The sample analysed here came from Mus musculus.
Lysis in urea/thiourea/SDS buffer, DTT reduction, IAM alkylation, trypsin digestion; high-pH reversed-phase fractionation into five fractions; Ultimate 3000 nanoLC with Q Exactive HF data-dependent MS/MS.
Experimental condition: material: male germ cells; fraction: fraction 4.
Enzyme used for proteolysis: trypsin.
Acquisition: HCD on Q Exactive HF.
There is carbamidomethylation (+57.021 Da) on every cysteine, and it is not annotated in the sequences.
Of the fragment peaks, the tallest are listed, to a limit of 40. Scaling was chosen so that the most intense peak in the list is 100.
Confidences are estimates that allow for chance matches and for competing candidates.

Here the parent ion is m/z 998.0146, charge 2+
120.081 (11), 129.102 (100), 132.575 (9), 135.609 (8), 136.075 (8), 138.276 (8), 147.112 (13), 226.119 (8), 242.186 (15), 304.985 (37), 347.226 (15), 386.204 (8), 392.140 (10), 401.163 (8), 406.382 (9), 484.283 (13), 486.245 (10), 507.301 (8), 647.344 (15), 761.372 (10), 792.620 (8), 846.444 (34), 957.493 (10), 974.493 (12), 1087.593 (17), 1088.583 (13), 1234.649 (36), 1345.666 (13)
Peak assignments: 120.081 is Imm-F, 129.102 is y1-H2O+, 136.075 is Imm-Y, 147.112 is y1+, 242.186 is b2+, 347.226 is y3+, 392.140 is DEF internal, 484.283 is y4+, 486.245 is b4+, 647.344 is y5+, 761.372 is b6+, 846.444 is y7+, 957.493 is y8-NH3+, 974.493 is y8+, 1087.593 is y9+, 1234.649 is y10+, 1345.666 is y11-NH3+
Matches:
  IKDEFQFLQAQYHSLK	very strong
Mods: none; Molecular formula: C93H139N23O26; Monoisotopic mass: 1994.0262 Da; Mass error: -5.8 ppm; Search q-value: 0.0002; From protein: Transducin-like enhancer protein 3 (Tle3, Q08122); Taxon: Mus musculus